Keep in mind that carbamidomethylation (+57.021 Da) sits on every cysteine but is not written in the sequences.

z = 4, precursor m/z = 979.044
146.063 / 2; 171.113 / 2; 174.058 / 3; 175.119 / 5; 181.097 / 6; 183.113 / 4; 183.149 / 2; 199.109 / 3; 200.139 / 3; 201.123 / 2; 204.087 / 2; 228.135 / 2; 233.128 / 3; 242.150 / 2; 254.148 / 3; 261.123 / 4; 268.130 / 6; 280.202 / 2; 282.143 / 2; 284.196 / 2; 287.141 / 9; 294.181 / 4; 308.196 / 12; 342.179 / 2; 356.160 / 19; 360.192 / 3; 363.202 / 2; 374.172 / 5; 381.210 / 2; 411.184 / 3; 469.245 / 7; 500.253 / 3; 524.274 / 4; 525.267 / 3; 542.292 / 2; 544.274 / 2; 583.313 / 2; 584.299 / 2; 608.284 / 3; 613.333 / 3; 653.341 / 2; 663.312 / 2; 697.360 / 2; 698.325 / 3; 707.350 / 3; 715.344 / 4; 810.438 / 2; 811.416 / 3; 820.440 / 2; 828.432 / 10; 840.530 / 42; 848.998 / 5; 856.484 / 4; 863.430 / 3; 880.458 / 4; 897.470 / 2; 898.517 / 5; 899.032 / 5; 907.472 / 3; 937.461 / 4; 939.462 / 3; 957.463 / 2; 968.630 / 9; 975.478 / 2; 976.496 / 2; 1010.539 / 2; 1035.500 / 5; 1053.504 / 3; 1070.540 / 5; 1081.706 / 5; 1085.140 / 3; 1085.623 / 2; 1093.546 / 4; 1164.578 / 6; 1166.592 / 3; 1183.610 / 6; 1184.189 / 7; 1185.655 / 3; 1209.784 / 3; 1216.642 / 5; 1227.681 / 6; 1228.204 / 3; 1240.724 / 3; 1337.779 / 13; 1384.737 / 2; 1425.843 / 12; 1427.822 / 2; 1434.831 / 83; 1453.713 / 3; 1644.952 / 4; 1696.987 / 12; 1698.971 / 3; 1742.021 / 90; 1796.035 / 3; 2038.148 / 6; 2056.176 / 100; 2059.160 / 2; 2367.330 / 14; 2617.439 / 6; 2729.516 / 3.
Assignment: (+42.01)-MLSLNNLQNIIYSPTIPYVGTISEQLKPGSLIVVR - 0.99
Calculated monoisotopic mass: 3912.1434 Da | Intensity explained: 50% | Cleavages seen: 20 of 34 | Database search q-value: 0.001 | From protein: Galectin (Lgals8, G3HWD9) | Location: 1-35 | Taxon: Cricetulus griseus | Observed mass: 3912.147 Da | Order not fixed by the main ion series: L4-N6, Q8-N9, P14-T15, P17-Y18, G20-I22, S23-E24, P28-V34
Peak identities: 146.06 -> a1, 171.11 -> internal PT-28, 174.06 -> b1, 175.12 -> y1, 181.10 -> internal PT-18, 183.11 -> internal LS-18, 199.11 -> internal PT, 200.14 -> internal LN-28, 201.12 -> internal LS, 228.14 -> internal LN, 233.13 -> internal PY-28, 242.15 -> internal LQ, 261.12 -> internal PY, 287.14 -> b2, 342.18 -> internal LNN, 356.16 -> b3-18, 360.19 -> internal PYV, 374.17 -> b3, 469.25 -> b4-18, 698.33 -> b6-17, 715.34 -> b6, 811.42 -> b7-17, 828.43 -> b7, 840.53 -> y8, 849.00 -> y16(2+), 939.46 -> b8-17, 968.63 -> y9, 1053.50 -> b9-17, 1070.54 -> b9, 1081.71 -> y10, 1085.14 -> y20(2+), 1166.59 -> b10-17, 1183.61 -> b10, 1184.19 -> y22(2+), 1209.78 -> y11, 1227.68 -> y23(2+), 1425.84 -> y13, 1696.99 -> y16, 1796.04 -> y17, 2038.15 -> y19-18, 2056.18 -> y19, 2367.33 -> y22, 2617.44 -> y24

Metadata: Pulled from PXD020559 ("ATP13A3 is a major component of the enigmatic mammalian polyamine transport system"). This one is from Cricetulus griseus. The sample: strain: CHO cells; material: cells; extract: membrane fraction. The digest was prepared with trypsin. Data acquired on Q Exactive HF. Fragment peaks have been charge-reduced to 1+ wherever their charge could be determined.